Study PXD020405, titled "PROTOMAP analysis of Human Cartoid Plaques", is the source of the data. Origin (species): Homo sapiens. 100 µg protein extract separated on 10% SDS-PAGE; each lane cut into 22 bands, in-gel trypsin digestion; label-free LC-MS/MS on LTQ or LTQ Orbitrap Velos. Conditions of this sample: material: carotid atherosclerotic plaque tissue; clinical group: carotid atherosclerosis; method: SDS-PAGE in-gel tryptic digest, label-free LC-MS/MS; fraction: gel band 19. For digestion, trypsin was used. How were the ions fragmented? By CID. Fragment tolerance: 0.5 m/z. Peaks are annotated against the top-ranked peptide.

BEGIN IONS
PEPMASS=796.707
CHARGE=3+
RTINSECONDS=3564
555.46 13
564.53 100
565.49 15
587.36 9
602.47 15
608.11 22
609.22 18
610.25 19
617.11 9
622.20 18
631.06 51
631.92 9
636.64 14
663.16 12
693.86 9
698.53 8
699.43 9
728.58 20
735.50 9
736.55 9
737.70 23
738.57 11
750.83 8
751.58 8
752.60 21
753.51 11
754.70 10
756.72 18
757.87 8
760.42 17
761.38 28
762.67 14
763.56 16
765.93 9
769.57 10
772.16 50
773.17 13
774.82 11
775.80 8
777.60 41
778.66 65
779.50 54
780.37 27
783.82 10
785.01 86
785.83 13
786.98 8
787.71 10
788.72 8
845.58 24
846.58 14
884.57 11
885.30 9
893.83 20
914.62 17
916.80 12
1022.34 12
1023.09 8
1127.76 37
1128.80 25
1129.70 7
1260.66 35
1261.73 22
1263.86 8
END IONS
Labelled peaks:
602.47  y5
845.58  y8
916.80  y9
1127.76  y11
564.53  y11++
608.11  y12++
636.64  y13++
737.70  y15++
914.62  b8
587.36  b11++
1260.66  b12
631.06  b12++
772.16  b15++
893.83  b18++
1022.34  b20++
555.46  b5-NH3 or y11-H2O++
846.58  y8 13C
1128.80  y11 13C
1261.73  b12 13C
Best match: ANRTEENVSDGSPNAGSVEQTPK with an M+1 precursor (55%); else ANRTEENVSDGSPN(deam)AGSVEQTPK (10%); else AN(deam)RTEENVSDGSPNAGSVEQTPK (10%); else ANRTEEN(deam)VSDGSPNAGSVEQTPK (10%)